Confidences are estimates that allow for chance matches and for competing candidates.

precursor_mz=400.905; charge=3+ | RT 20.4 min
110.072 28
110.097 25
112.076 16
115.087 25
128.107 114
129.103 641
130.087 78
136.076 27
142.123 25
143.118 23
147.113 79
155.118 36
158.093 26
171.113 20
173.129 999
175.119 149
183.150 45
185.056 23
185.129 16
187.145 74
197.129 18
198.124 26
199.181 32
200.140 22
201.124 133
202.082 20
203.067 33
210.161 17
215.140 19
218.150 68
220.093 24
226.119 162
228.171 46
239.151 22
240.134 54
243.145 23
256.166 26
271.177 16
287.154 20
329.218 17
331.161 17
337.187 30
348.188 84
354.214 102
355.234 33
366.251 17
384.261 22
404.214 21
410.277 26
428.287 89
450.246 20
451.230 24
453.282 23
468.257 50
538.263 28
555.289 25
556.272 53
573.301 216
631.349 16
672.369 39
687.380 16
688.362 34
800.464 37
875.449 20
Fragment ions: 220.093 -> y2, 348.188 -> y3, 573.301 -> y5, 287.154 -> y5^2, 672.369 -> y6, 800.464 -> y7, 201.124 -> b2, 202.082 -> y2-H2O, 203.067 -> y2-NH3, 331.161 -> y3-NH3, 555.289 -> y5-H2O, 556.272 -> y5-NH3, 256.166 -> b5-H2O^2, 173.129 -> a2, 197.129 -> int. VP, 198.124 -> int. PQ-CO, 226.119 -> int. PQ, 228.171 -> int. VK, 243.145 -> int. KN, 329.218 -> int. TVK, 354.214 -> int. PQK, 428.287 -> int. VTVK, 453.282 -> int. KVPQ, 468.257 -> int. PQKN
Top candidate: TVTVKVPQKNS
ID confidence: 99%
Could also be: none in contention
Mods: none | Molecular formula: C52H93N15O17 | Calculated mass: 1199.6874 Da | Bonds covered: 6 of 10 | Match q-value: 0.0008 | Precursor neutral mass: 1199.693 Da | Stretches of unproven order: T1-V2, T3-V4, P7-Q8, N10-S11

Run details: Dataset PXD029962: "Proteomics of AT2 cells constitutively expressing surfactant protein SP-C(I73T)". The sample was taken from Mus musculus. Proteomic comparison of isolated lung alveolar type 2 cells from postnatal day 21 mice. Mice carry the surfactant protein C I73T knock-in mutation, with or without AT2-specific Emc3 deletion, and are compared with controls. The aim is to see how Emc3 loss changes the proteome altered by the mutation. Experimental condition: strain: C57BL/6J; material: isolated lung alveolar type 2 cells; genotype: Sftpc I73T knock-in with Emc3 deletion in AT2 cells (I73T/CreERT;Emc3 flox/flox). The digesting enzyme was trypsin. Mass spectrometer: Q Exactive HF. Fragmentation method: HCD.